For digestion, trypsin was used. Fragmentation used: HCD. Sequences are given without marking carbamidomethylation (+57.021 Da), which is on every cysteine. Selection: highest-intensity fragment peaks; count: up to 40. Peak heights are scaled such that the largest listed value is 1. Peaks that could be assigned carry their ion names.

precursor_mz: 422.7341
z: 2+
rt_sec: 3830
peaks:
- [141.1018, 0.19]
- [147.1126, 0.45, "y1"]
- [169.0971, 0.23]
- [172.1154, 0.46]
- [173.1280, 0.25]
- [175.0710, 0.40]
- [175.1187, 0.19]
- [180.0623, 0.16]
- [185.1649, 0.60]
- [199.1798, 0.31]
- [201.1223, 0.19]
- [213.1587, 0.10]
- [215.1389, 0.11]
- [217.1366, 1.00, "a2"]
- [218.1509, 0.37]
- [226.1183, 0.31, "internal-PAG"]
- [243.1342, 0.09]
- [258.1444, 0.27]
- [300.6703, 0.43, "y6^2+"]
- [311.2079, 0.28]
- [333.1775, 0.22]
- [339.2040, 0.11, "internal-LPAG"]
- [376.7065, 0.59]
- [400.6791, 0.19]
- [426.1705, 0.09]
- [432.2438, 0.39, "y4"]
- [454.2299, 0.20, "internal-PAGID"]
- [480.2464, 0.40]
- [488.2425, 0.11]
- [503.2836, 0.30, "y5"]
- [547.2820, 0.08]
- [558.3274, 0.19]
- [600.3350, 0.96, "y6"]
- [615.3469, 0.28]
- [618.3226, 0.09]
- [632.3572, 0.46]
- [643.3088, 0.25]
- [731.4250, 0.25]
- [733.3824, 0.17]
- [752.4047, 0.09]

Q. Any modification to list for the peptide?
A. None.

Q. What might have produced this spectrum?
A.
1. MLPAGIDK	confident, 99%